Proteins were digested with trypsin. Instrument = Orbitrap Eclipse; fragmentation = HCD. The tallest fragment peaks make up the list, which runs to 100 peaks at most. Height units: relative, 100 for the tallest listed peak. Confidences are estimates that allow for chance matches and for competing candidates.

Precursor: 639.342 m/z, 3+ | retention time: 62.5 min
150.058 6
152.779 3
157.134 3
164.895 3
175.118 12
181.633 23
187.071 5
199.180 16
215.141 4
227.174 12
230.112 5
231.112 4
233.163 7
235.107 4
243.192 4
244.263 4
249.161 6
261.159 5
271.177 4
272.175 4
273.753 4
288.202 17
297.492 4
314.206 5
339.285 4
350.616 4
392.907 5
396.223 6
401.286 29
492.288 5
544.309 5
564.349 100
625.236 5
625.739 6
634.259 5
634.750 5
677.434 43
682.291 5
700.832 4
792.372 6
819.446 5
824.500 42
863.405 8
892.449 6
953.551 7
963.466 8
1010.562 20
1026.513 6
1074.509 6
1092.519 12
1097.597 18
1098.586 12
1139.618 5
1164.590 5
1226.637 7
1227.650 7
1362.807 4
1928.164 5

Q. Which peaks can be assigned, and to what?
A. 175.118 is y1; 187.071 is int(GE); 199.180 is a2; 227.174 is b2; 230.112 is int(TQ); 233.163 is int(FL-CO); 235.107 is int(SF); 261.159 is int(FL); 271.177 is y2-NH3; 288.202 is y2; 314.206 is b3; 401.286 is y3; 544.309 is b5-H2O; 564.349 is y4; 677.434 is y5; 824.500 is y6; 953.551 is y7; 963.466 is b9; 1010.562 is y8; 1074.509 is b10-H2O; 1092.519 is b10; 1097.597 is y9; 1226.637 is y10; 1227.650 is y10 M+1

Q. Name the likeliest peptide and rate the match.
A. ILSFTQESGEFLYILR
P(correct): 99%